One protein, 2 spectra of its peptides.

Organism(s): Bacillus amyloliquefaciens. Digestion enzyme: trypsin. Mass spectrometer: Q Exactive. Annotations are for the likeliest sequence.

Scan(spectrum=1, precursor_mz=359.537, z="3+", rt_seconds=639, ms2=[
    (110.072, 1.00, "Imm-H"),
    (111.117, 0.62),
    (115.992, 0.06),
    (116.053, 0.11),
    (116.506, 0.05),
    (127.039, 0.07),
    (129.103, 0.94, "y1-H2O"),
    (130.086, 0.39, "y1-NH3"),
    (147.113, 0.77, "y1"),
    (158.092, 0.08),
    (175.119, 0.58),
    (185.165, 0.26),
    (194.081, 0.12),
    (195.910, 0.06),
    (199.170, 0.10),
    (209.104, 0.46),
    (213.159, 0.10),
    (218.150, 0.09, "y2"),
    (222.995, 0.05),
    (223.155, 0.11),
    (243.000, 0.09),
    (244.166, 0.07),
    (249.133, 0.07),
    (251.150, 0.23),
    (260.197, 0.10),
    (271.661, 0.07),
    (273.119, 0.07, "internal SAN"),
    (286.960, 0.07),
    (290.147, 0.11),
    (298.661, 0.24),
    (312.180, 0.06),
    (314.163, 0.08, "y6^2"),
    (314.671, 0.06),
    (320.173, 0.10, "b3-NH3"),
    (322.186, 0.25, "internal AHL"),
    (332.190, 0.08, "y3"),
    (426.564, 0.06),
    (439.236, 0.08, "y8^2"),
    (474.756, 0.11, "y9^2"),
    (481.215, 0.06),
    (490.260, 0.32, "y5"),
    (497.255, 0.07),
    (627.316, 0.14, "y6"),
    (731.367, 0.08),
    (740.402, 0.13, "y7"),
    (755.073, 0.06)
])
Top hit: KAHLHSANAK - 0.99

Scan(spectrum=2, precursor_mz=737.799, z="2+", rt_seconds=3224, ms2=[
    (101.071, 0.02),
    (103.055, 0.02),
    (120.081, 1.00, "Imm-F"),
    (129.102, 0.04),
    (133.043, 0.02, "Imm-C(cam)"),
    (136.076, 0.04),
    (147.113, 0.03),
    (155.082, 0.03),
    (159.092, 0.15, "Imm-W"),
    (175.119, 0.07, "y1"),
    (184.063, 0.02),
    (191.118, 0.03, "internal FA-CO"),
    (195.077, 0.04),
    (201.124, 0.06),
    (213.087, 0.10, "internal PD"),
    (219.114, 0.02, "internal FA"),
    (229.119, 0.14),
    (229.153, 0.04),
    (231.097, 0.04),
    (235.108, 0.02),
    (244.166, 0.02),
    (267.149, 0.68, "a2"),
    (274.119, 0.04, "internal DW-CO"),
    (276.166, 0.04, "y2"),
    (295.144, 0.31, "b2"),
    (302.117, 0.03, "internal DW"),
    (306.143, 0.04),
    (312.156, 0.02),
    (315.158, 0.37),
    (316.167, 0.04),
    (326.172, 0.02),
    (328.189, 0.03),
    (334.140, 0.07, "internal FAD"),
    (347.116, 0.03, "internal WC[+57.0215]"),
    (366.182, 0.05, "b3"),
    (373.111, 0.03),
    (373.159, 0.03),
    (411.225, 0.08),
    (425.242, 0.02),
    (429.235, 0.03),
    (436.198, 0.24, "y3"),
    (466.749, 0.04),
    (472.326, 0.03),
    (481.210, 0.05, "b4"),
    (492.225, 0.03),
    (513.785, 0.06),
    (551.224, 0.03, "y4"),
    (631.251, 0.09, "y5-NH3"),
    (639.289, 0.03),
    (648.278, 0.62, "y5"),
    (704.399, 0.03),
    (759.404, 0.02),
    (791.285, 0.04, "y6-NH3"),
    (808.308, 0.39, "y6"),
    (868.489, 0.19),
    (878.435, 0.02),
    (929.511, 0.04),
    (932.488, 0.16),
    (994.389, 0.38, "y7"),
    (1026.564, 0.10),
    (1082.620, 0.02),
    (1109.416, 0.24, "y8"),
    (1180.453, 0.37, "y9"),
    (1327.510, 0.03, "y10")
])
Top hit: FFADWC[+57.0215]PDC[+57.0215]TR - 0.99

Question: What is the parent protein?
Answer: Thioredoxin (BKP66_15840, A0A0D7XPA2).

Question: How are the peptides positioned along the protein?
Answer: FFADWCPDCTR (24-34), KAHLHSANAK (83-92).

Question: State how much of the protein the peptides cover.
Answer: Coverage by residue: 21 of 105 (20%).